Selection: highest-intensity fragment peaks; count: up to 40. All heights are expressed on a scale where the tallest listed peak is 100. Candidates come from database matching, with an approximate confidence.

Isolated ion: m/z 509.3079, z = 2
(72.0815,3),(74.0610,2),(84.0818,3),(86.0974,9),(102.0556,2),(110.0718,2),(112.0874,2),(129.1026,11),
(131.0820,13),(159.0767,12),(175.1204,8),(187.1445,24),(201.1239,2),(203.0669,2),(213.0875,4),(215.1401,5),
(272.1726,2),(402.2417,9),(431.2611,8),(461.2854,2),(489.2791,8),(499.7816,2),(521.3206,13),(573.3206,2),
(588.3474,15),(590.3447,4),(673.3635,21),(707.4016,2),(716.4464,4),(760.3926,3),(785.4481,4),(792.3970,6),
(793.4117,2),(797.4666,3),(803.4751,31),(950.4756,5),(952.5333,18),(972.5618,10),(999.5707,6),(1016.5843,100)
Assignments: imm. V 72.08; a1 74.06; imm. K-NH3 84.08; imm. L/I 86.10; imm. R-NH3 112.09; y1 175.12; a2 187.14; b2 215.14; y3 402.24; y4 489.28; y5 588.35; y6 716.45; y7 803.48
Plausible peptides:
  TISKVSQVR (99%)
PTMs: none
Elemental formula: C43H80N14O14
Monoisotopic mass: 1016.5978 Da
Backbone bonds with an ion: 6 of 8
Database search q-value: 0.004
Protein match: WD repeat-containing protein 3 (WDR3, Q9UNX4)
Measured neutral mass: 1016.601 Da

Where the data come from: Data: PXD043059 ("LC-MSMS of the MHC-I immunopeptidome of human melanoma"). The sample was taken from Homo sapiens. Conditions of this sample: extract: MHC class I immunoprecipitated peptides. Keep in mind that nobody digested this sample with a protease before measuring it. MS/MS acquired on orbitrap.